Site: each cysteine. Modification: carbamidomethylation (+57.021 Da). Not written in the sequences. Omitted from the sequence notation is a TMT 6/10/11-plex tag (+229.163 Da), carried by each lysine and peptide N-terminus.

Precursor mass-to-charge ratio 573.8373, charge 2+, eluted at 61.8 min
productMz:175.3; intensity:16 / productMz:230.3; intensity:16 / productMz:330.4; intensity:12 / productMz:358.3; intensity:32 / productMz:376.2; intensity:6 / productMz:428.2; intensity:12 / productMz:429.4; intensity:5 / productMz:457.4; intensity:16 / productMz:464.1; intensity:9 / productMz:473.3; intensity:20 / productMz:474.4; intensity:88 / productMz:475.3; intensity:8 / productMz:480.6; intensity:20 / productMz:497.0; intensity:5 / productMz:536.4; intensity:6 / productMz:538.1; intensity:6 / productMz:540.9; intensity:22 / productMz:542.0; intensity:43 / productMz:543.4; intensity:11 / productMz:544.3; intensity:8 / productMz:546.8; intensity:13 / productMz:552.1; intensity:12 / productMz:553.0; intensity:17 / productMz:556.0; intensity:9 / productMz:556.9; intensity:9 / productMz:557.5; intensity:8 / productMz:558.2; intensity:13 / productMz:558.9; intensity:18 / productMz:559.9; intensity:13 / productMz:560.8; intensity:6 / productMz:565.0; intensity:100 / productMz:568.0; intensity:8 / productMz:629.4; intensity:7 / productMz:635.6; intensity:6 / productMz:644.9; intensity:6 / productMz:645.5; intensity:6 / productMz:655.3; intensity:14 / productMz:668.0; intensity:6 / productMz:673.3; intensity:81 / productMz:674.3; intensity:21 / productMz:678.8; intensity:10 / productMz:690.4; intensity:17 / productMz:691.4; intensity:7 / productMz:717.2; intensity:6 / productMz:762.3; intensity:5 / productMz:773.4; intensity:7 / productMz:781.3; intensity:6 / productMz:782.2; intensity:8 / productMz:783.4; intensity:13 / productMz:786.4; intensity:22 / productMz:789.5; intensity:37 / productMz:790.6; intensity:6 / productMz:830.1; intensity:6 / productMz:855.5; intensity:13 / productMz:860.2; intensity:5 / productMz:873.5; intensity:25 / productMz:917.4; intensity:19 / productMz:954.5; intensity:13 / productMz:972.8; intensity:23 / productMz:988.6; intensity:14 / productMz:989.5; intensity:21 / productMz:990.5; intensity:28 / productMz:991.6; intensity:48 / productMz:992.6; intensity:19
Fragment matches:
mz,ion
175.3,y1
474.4,y4
690.4,y6
789.5,y7
358.3,b1
457.4,b2
544.3,b3
673.3,b4
786.4,b5
873.5,b6
855.5,b6-H2O
954.5,b7-H2O
330.4,a1
645.5,a4
565.0,precursor-H2O^2+
475.3,y4 M+1
674.3,b4 M+1
691.4,y6 M+1
790.6,y7 M+1
Rank 1: QVSEISVR 0.99
Chemical formula: C46[13C]4H88N13[15N]O16 | Calculated monoisotopic mass: 1145.6607 Da | Error: -0.6 ppm | Explained intensity: 47% | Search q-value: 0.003 | Protein match: Translation initiation factor eIF2B subunit alpha (PAPYR_1308, A0ABQ8USM2) | Taxon: Paratrimastix pyriformis | Residues whose order the peaks leave open: none

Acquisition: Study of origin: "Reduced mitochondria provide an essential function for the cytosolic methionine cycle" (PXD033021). The sample was prepared from Paratrimastix pyriformis. Sample conditions: material: cells; tmt channels: differential centrifugation subcellular fractions (LOPIT). The digest was prepared with trypsin. Instrument = Orbitrap Fusion; fragmentation = CID. The fragment scans are low resolution (about ±0.5 m/z).